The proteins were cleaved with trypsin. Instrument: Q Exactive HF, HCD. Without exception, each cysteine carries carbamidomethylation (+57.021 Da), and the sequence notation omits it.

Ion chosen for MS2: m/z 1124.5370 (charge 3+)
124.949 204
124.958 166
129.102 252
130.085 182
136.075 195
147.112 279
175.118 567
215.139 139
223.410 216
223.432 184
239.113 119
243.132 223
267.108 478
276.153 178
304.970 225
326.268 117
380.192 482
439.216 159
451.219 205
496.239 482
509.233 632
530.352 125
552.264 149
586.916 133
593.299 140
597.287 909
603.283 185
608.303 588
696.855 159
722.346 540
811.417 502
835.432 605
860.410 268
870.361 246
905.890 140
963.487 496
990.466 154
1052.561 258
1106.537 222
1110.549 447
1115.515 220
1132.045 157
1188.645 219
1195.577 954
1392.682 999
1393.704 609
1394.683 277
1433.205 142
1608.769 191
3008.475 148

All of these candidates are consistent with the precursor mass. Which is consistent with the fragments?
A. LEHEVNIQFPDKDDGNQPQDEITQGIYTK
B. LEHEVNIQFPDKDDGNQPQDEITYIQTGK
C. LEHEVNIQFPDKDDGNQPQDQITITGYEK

Choice C (LEHEVNIQFPDKDDGNQPQDQITITGYEK). Number of matched b and y ions: 13 for A, 13 for B and 18 for C.

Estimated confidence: 99%
Annotation:
y1-H2O: 129.102
y1-NH3: 130.085
imm(Y): 136.075
y1: 147.112
a2: 215.139
int EH-CO: 239.113
b2: 243.132
int EH: 267.108
y2: 276.153
b3: 380.192
y3: 439.216
y4: 496.239
b4: 509.233
y5: 597.287
b5: 608.303
y12²⁺: 696.855
b6: 722.346
y7: 811.417
b7: 835.432
b15-H2O²⁺: 860.410
b8: 963.487
b17²⁺: 990.466
y9: 1052.561
b9: 1110.549
y12: 1392.682